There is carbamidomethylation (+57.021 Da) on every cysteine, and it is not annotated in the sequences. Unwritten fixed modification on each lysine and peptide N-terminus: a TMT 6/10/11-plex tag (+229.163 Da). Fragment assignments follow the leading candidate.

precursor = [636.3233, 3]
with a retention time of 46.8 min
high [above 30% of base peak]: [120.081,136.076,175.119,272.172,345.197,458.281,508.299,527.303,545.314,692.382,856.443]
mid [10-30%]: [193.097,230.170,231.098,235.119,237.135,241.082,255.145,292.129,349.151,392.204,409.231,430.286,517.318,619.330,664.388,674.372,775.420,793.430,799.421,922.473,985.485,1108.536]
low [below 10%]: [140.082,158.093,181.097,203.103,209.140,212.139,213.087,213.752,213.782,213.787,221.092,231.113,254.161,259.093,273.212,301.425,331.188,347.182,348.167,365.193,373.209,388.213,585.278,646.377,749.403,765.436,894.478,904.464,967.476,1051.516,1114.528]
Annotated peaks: 175.12 = y1 +R, 272.17 = y2 +P, 409.23 = y3 +H, 508.30 = y4 +V, 799.42 = y6 +YQ, 856.44 = y7 +G, 985.49 = y8 +E, 1114.53 = y9 +E, 345.20 = b1 +D, 458.28 = b2 +L, 545.31 = b3 +S, 692.38 = b4 +F, 793.43 = b5 +T, 922.47 = b6 +E, 1051.52 = b7 +E, 1108.54 = b8 +G, 158.09 = y1-NH3, 254.16 = y2-H2O, 255.15 = y2-NH3, 392.20 = y3-NH3, 619.33 = y5-NH3, 967.48 = y8-H2O, 527.30 = b3-H2O, 674.37 = b4-H2O, 775.42 = b5-H2O, 904.46 = b6-H2O, 430.29 = a2, 517.32 = a3, 664.39 = a4, 765.44 = a5, 894.48 = a6, 193.10 = internal GY-CO, 203.10 = internal TE-CO, 209.14 = internal VH-CO, 213.09 = internal TE-H2O, 221.09 = internal GY, 231.10 = internal TE, 235.12 = internal HP, 237.14 = internal VH, 241.08 = internal EE-H2O, 259.09 = internal EE, 292.13 = internal YQ, 349.15 = internal GYQ, 365.19 = internal QVH, 120.08 = imm F, 136.08 = imm Y, 230.17 = intact tag
ID: DLSFTEEGYQVHPR (firm)
Monoisotopic mass: 1905.9424 Da
Error: +3.0 ppm
Bonds covered: 12 of 13
Protein: Glutamate receptor ionotropic, NMDA 2A (Grin2a, P35436)
Precursor neutral mass: 1905.948 Da
Order not fixed by the main ion series: Y9-Q10

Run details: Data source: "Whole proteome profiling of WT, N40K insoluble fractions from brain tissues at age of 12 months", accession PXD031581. The sample originates from Mus musculus. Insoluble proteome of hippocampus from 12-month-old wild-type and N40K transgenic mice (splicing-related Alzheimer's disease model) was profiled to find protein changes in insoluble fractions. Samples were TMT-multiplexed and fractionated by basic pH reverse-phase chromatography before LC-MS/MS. Sample details: run type: fraction series; material: hippocampus; time: 12 months of age; extract: RIPA-insoluble fraction (8 M urea, 2% SDS); tmt mix: wild type and N40K transgenic; fraction: 34. Protease: trypsin. Tandem mass spectra were obtained on Q Exactive HF by means of HCD fragmentation.